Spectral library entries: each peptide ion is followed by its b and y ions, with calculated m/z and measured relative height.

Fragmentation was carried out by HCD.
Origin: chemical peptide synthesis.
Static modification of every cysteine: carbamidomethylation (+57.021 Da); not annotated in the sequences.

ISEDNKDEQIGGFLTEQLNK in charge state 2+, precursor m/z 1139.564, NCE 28
• 147.113   2 y(1)
• 201.123   2 b(2)
• 261.156   29 y(2)
• 374.240   22 y(3)
• 445.193   3 b(4)
• 502.298   18 y(4)
• 559.236   11 b(5)
• 631.341   18 y(5)
• 687.331   18 b(6)
• 732.389   32 y(6)
• 802.358   29 b(7)
• 845.473   24 y(7)
• 860.449   10 y(15)++
• 917.471   50 y(16)++
• 931.400   24 b(8)
• 952.947   6 b(17)++
• 974.984   23 y(17)++
• 992.541   10 y(8)
• 1009.489   4 b(18)++
• 1039.505   19 y(18)++
• 1049.563   20 y(9)
• 1059.459   32 b(9)
• 1066.511   8 b(19)++
• 1083.021   21 y(19)++
• 1106.584   100 y(10)
• 1172.543   44 b(10)
• 1219.668   33 y(11)
• 1229.564   10 b(11)
• 1286.586   4 b(12)
• 1347.727   16 y(12)
• 1433.654   8 b(13)
• 1476.769   9 y(13)
• 1546.738   7 b(14)
• 1591.796   15 y(14)
• 1776.829   3 b(16)

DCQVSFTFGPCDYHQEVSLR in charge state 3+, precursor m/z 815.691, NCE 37
• 175.119   83 y(1)
• 276.065   100 b(2)
• 375.235   49 y(3)
• 404.123   68 b(3)
• 434.735   14 y(7)++
• 474.303   36 y(4)
• 503.192   24 b(4)
• 603.346   51 y(5)
• 653.796   17 y(10)++
• 702.322   74 y(11)++
• 730.833   86 y(12)++
• 731.405   44 y(6)
• 804.367   28 y(13)++
• 868.464   82 y(7)
• 928.425   19 y(15)++
• 1031.527   79 y(8)
• 1146.554   31 y(9)
• 1306.584   21 y(10)
• 1403.637   43 y(11)
• 1460.659   62 y(12)
• 1607.727   19 y(13)

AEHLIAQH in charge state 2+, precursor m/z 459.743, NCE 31
• 156.077   100 y(1)
• 201.087   4 b(2)
• 284.135   7 y(2)
• 338.146   49 b(3)
• 355.172   20 y(3)
• 359.703   41 y(6)++
• 451.230   35 b(4)
• 468.257   19 y(4)
• 564.314   17 b(5)
• 581.341   19 y(5)
• 635.351   10 b(6)
• 718.399   8 y(6)

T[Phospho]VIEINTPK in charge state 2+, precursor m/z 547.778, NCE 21
• 147.113   1 y(1)
• 244.166   9 y(2)
• 281.090   8 b(2)
• 345.213   5 y(3)
• 394.174   9 b(3)
• 407.737   44 y(7)++
• 457.271   5 y(8)++
• 459.256   14 y(4)
• 523.216   2 b(4)
• 572.340   28 y(5)
• 701.383   66 y(6)
• 814.467   100 y(7)
• 913.535   27 y(8)

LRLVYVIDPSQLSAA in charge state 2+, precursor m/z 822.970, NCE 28
• 161.092   10 y(2)
• 248.124   11 y(3)
• 361.208   10 y(4)
• 482.345   14 b(4)
• 486.797   2 b(8)++
• 489.267   5 y(5)
• 535.324   6 b(9)++
• 578.840   4 b(10)++
• 642.869   23 b(11)++
• 645.408   14 b(5)
• 673.352   23 y(7)
• 699.411   23 b(12)++
• 742.927   17 b(13)++
• 744.477   27 b(6)
• 778.446   9 b(14)++
• 788.378   12 y(8)
• 857.561   64 b(7)
• 901.463   4 y(9)
• 972.588   100 b(8)
• 1000.531   2 y(10)
• 1156.672   14 b(10)
• 1163.594   2 y(11)
• 1284.731   32 b(11)
• 1397.815   18 b(12)

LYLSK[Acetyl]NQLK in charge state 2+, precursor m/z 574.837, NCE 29
• 147.113   7 y(1)
• 260.197   4 y(2)
• 277.155   52 b(2)
• 380.222   2 y(6)++
• 388.255   2 y(3)
• 390.239   4 b(3)
• 436.764   20 y(7)++
• 502.298   9 y(4)
• 518.295   8 y(8)++
• 672.404   14 y(5)
• 759.436   68 y(6)
• 872.520   100 y(7)
• 889.478   2 b(7)
• 1035.583   17 y(8)

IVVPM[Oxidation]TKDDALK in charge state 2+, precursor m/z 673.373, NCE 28
• 147.113   7 y(1)
• 213.160   53 b(2)
• 312.228   12 b(3)
• 331.234   5 y(3)
• 446.261   3 y(4)
• 469.237   2 y(8)++
• 517.763   100 y(9)++
• 567.297   37 y(10)++
• 616.831   3 y(11)++
• 790.430   3 y(7)
• 900.486   1 b(8)
• 937.466   2 y(8)
• 1015.513   2 b(9)
• 1034.519   50 y(9)
• 1086.550   2 b(10)
• 1133.587   8 y(10)
• 1199.634   2 b(11)

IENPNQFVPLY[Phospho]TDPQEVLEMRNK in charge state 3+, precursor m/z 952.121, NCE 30
• 147.113   1 y(1)
• 243.134   18 b(2)
• 357.177   13 b(3)
• 548.297   7 y(4)
• 568.273   2 b(5)
• 622.327   35 y(10)++
• 677.340   7 y(5)
• 679.840   2 y(11)++
• 696.331   5 b(6)
• 730.364   4 y(12)++
• 790.424   9 y(6)
• 843.400   6 b(7)
• 851.879   3 y(13)++
• 889.492   6 y(7)
• 942.468   13 b(8)
• 956.947   100 y(15)++
• 1006.482   27 y(16)++
• 1018.535   3 y(8)
• 1080.016   13 y(17)++
• 1146.594   2 y(9)
• 1201.067   6 y(19)++
• 1243.646   24 y(10)
• 1249.593   14 y(20)++
• 1912.887   3 y(15)